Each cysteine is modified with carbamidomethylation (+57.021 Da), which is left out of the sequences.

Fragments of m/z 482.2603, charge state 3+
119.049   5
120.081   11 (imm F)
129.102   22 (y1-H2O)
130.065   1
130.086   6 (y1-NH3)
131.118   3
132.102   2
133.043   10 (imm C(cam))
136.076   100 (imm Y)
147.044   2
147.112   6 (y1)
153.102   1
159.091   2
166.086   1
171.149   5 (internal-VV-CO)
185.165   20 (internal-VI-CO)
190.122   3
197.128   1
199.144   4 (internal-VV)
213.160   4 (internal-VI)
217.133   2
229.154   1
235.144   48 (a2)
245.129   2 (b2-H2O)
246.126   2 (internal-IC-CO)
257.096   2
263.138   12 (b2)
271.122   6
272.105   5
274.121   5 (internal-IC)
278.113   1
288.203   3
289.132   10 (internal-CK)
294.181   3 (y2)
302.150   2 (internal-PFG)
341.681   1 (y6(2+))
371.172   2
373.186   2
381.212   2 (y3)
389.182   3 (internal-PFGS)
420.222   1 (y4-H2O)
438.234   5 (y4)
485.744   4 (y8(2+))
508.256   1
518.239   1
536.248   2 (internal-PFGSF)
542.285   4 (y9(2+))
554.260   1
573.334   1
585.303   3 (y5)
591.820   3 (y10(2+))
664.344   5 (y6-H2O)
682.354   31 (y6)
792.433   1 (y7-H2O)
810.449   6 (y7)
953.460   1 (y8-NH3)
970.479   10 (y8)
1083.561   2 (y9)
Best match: YVVICKPFGSFK - confident
Mods: only the fixed ones
Molecular formula: C70H105N15O16S
Share of listed intensity explained: 88%
Backbone bonds with an ion: 10 of 11
Observed mass: 1443.759 Da
Order not fixed by the main ion series: Y1-V2

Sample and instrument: Taxonomy: Danio rerio. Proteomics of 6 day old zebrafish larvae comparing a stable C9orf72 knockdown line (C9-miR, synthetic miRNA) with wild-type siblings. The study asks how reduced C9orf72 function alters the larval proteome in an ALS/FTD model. Sample conditions: material: whole larvae; time: 6 days post fertilization. The protease here was trypsin. Instrument: Q Exactive.